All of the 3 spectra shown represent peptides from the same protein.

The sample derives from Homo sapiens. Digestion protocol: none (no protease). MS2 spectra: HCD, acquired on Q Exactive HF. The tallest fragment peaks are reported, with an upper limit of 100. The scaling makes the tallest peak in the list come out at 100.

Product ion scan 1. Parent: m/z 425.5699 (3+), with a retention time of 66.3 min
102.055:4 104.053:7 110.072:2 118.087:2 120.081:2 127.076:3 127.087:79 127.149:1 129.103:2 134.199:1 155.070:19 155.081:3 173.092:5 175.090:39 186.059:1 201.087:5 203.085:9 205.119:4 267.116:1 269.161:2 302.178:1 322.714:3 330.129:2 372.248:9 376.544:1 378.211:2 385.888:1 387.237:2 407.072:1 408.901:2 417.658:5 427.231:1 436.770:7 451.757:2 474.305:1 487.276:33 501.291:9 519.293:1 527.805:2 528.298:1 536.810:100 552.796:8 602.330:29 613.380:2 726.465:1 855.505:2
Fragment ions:
118.09	y(1)
205.12	y(2)
474.31	y(4)
372.25	y(6)^2
436.77	y(7)^2
501.29	y(8)^2
536.81	y(9)^2
602.33	y(10)^2
203.09	b(2)
613.38	y(5)-NH3
726.47	y(6)-NH3
855.51	y(7)-NH3
527.81	y(9)-H2O^2
528.30	y(9)-NH3^2
175.09	a(2)
173.09	internal AE-CO
201.09	internal AE
330.13	internal AEE
102.06	E immonium
104.05	M immonium
Peptide call: AMAEEIRRLSV (99%)

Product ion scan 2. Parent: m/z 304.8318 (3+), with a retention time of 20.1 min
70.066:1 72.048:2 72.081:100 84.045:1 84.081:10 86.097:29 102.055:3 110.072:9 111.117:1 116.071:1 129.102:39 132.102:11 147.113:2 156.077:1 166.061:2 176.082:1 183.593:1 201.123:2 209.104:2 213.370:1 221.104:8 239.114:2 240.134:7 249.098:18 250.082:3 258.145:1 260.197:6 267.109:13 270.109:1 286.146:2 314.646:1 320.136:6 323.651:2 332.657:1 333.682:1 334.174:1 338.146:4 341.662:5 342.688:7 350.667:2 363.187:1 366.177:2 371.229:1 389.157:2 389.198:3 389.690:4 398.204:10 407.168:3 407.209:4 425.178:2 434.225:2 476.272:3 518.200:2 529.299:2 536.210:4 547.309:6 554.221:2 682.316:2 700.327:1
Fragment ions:
132.10	y(1)
260.20	y(2)
476.27	y(4)
547.31	y(5)
342.69	y(6)^2
407.21	y(7)^2
366.18	b(3)
183.59	b(3)^2
371.23	y(3)-H2O
529.30	y(5)-H2O
333.68	y(6)-H2O^2
334.17	y(6)-NH3^2
398.20	y(7)-H2O^2
201.12	a(2)
209.10	internal HA
239.11	internal EH-CO
240.13	internal EK-H2O
249.10	internal EH-H2O
258.15	internal EK
267.11	internal EH
320.14	internal EHA-H2O
338.15	internal EHA
425.18	internal EHAS
72.08	V immonium
84.05	E-H2O immonium
84.08	K-NH3 immonium
86.10	L/I immonium
102.06	E immonium
110.07	H immonium
Peptide call: VEHASEKL (99%)

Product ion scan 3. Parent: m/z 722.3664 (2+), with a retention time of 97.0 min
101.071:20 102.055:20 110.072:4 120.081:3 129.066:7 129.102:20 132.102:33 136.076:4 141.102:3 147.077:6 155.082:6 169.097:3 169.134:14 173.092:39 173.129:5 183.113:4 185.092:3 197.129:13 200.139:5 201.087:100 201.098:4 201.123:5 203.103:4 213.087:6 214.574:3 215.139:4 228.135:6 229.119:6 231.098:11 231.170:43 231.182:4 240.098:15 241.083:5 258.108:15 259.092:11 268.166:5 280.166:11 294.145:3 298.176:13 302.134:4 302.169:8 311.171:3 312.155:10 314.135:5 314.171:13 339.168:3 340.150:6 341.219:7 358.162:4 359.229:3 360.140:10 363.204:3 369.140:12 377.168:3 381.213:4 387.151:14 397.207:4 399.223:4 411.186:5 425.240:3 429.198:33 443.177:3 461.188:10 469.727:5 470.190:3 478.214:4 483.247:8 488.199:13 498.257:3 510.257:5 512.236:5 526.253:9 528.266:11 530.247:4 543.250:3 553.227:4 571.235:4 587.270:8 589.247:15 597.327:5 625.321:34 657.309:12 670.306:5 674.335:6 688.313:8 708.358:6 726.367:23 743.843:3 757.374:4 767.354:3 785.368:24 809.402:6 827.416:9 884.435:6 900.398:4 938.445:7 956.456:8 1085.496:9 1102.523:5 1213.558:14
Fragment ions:
132.10	y(1)
231.17	y(2)
359.23	y(3)
201.09	b(2)
314.17	b(3)
429.20	b(4)
526.25	b(5)
625.32	b(6)
726.37	b(7)
827.42	b(8)
956.46	b(9)
1085.50	b(10)
1213.56	b(11)
341.22	y(3)-H2O
411.19	b(4)-H2O
708.36	b(7)-H2O
809.40	b(8)-H2O
938.45	b(9)-H2O
173.09	a(2)
498.26	a(5)
597.33	a(6)
169.13	internal PV-CO
173.13	internal VT-CO
183.11	internal VT-H2O
185.09	internal DP-CO
197.13	internal PV
200.14	internal QV-CO
201.12	internal VT
203.10	internal TT
213.09	internal DP
228.14	internal QV
229.12	internal LD
231.10	internal TE
240.10	internal EQ-H2O
241.08	internal EE-H2O
258.11	internal EQ
259.09	internal EE
280.17	internal PVT-H2O
298.18	internal PVT
302.17	internal VTT
312.16	internal DPV
340.15	internal ELD-H2O
358.16	internal ELD
360.14	internal TEE
369.14	internal EEQ-H2O
387.15	internal EEQ
399.22	internal PVTT
425.24	internal LDPV
461.19	internal TTEE
488.20	internal TEEQ
528.27	internal PVTTE
657.31	internal PVTTEE
101.07	Q immonium
102.06	E immonium
Peptide call: AELDPVTTEEQVL (99%)

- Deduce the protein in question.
  Mitofusin-2 (MFN2, O95140).

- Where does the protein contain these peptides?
  AELDPVTTEEQVL (64-76), AMAEEIRRLSV (433-443), VEHASEKL (666-673).

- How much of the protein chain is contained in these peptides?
  A total of 32 of 757 residues (4%).